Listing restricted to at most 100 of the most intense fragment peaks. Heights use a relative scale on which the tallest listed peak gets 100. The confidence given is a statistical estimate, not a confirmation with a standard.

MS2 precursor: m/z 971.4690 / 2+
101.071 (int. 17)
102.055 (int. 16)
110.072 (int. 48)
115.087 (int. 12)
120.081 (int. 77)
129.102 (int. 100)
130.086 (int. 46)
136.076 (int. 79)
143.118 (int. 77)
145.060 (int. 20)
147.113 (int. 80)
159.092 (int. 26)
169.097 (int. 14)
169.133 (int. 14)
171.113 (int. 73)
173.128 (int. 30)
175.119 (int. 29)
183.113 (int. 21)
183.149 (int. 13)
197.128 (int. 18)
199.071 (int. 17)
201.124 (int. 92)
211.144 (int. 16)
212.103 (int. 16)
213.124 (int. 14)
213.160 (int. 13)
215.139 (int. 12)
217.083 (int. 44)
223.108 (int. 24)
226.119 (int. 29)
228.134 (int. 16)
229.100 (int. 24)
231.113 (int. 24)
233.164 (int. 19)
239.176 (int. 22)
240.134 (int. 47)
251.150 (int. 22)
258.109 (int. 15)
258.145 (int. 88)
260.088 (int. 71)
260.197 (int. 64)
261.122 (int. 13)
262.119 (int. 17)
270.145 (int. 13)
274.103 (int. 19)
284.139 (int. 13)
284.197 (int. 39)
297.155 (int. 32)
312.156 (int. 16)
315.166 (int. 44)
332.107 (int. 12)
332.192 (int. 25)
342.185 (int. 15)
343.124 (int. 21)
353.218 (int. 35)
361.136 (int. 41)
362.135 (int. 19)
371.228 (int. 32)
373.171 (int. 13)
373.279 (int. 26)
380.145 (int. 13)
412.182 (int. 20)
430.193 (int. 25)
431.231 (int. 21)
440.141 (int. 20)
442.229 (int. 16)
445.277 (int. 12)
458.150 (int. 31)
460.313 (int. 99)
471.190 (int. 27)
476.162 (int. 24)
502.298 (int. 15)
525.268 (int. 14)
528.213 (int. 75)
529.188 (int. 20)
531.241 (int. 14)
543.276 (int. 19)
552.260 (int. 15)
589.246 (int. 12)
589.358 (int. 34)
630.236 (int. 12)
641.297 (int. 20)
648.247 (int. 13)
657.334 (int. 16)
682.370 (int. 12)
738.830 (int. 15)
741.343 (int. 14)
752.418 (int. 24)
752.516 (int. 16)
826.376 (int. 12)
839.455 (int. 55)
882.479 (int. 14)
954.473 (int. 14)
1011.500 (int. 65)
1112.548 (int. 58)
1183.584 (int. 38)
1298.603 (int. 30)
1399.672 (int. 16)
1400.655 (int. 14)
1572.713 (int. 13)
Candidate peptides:
1) LGISGDTDATGDSYESLLK | almost certain, 99%
PTMs: none
Calculated monoisotopic mass: 1940.9215 Da
Bond coverage: 16 of 18
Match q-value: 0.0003
Precursor neutral mass: 1940.923 Da
Residues the ladder does not order: L1-G2, G5-D6
Peak identities: imm(E) (102.06), y1-H2O (129.10), y1-NH3 (130.09), imm(Y) (136.08), a2 (143.12), y1 (147.11), b2 (171.11), GIS-H2O internal (240.13), GIS internal (258.15), SGD internal (260.09), y2 (260.20), GDT internal (274.10), b3 (284.20), GISG internal (315.17), DTD internal (332.11), b4-H2O (353.22), SGDT internal (361.14), SYE-H2O internal (362.14), b4 (371.23), ISGD internal (373.17), y3 (373.28), SYE internal (380.15), y4 (460.31), b6-H2O (525.27), b6 (543.28), y5 (589.36), y12-NH3(2+) (641.30), b8-H2O (741.34), y6 (752.42), y7 (839.46), y8 (954.47), y9 (1011.50), y10 (1112.55), y11 (1183.58), y12 (1298.60), y13 (1399.67)

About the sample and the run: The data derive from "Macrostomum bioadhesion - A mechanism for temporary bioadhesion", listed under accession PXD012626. The sample was prepared from Macrostomum lignano. The sample: strain: DV1. The proteins had been digested by trypsin. Instrument: Q Exactive, HCD.